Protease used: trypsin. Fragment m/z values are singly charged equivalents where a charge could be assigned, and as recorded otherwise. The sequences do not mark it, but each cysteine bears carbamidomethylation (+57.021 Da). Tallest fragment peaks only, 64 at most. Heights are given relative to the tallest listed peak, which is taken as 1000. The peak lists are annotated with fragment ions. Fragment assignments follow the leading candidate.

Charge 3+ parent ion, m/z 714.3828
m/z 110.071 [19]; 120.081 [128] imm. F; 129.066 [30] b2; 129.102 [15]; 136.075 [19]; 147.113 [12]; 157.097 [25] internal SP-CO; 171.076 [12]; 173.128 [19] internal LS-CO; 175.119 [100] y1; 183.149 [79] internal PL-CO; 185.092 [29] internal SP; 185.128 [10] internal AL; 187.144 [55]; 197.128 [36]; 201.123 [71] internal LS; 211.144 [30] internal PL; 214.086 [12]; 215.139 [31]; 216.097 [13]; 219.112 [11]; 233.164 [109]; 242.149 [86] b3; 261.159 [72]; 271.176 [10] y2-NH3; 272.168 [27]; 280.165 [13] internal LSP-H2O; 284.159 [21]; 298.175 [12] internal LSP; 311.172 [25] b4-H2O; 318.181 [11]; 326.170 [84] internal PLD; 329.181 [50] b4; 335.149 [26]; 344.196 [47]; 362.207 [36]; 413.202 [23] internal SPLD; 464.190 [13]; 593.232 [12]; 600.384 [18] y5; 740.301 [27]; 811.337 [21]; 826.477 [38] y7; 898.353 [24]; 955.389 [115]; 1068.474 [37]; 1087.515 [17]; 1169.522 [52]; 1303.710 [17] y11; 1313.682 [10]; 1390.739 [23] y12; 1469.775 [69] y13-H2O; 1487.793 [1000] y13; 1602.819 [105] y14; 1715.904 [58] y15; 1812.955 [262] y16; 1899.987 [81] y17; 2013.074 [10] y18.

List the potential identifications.
GALSPLDPSSFSRPEQAIIR (very high, 99%)

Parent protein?
Leukotriene A-4 hydrolase isoform X1 (LOC118266432, A0A9R0EHW0, Spodoptera frugiperda), residues 73 to 92 (shared; other genes: 1).

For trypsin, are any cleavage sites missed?
Zero.

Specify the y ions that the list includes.
y1, y5, y7, y11, y12, y13, y14, y15, y16, y17 and y18.

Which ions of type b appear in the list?
b2, b3 and b4.